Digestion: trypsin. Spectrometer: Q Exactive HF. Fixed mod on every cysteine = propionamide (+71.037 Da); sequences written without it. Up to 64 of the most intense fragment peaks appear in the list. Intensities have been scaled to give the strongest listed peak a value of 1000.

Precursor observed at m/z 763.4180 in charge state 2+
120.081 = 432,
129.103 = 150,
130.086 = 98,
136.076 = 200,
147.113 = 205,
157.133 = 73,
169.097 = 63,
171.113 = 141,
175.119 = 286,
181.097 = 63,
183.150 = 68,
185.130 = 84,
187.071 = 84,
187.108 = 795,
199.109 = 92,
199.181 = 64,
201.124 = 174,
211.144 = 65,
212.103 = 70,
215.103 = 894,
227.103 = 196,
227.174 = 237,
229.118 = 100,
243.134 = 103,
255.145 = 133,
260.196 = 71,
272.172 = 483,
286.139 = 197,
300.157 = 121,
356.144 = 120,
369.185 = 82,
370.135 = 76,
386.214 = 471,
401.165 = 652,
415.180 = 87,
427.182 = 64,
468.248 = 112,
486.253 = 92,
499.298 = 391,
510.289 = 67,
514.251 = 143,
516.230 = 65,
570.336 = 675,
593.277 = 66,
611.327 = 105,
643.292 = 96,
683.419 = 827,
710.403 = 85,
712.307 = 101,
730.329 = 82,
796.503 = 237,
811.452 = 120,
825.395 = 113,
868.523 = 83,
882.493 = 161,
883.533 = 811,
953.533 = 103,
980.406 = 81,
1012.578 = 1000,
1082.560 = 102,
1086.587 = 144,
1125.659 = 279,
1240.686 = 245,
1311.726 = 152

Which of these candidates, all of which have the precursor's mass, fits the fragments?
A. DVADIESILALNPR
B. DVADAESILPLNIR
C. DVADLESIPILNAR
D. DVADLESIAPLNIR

A (DVADIESILALNPR). Ion types: b and y; matched: 18 for A, 7 for B, 14 for C and 14 for D.

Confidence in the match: 99%
Labelled peaks: 157.133 LA-CO internal, 171.113 VA internal, 175.119 y1, 185.130 LA internal, 187.108 a2, 199.181 IL-CO internal, 201.124 SI internal, 212.103 NP internal, 215.103 b2, 227.174 IL internal, 229.118 DI internal, 243.134 IE internal, 255.145 y2-NH3, 272.172 y2, 286.139 b3, 300.157 ADI internal, 369.185 y3-NH3, 386.214 y3, 401.165 b4, 486.253 a5, 499.298 y4, 514.251 b5, 570.336 y5, 643.292 b6, 683.419 y6, 712.307 b7-H2O, 730.329 b7, 796.503 y7, 825.395 b8-H2O, 883.533 y8, 1012.578 y9, 1125.659 y10, 1240.686 y11, 1311.726 y12
Probable co-eluting peptide: EGNSPSFFNPEEAATVTSYLK (3+), giving 147.113 y1, 187.071 b2, 260.196 y2, 510.289 y4, 710.403 y6, 811.452 y7, 882.493 y8, 953.533 y9, 980.406 b9